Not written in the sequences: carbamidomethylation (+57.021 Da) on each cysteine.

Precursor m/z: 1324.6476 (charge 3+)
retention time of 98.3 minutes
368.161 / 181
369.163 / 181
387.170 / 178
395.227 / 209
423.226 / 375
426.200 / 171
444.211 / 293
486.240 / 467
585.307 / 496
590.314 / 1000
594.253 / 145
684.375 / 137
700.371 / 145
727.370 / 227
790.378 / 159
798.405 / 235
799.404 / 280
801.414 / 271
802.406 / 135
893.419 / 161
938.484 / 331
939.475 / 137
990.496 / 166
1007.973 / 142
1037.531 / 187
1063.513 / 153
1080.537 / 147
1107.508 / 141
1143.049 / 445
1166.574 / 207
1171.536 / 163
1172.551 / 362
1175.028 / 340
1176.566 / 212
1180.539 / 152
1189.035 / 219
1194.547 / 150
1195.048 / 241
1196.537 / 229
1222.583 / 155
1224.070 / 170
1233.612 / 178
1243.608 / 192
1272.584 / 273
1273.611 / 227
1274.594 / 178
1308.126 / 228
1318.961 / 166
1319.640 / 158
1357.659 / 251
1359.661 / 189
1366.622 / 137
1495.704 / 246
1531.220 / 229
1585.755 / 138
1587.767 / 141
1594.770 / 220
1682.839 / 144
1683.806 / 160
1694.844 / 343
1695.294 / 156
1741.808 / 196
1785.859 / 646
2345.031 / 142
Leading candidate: [Delta:H(2)C(2)]-VTCVVVDISKDDPEVQFSWFVDDVEVHTAQTQPR
How sure: 40%
Observed mass: 3970.921 Da
Ion assignments: b3-H2O = 369.163, b3 = 387.170, b4 = 486.240, b5 = 585.307, b6 = 684.375, y6 = 700.371, b7 = 799.404, y7 = 801.414, y8 = 938.484, y17++ = 1007.973, y9 = 1037.531, b19-NH3++ = 1107.508, y10 = 1166.574, y22++ = 1308.126, p-NH3+++ = 1318.961, b12 = 1357.659, y13 = 1495.704, y14 = 1594.770, b15 = 1682.839

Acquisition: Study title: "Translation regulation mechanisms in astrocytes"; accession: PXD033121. Sampled organism(s): Mus musculus. Digestion of the proteins employed trypsin. The measurements used Q Exactive HF as the mass spectrometer and HCD for fragmentation.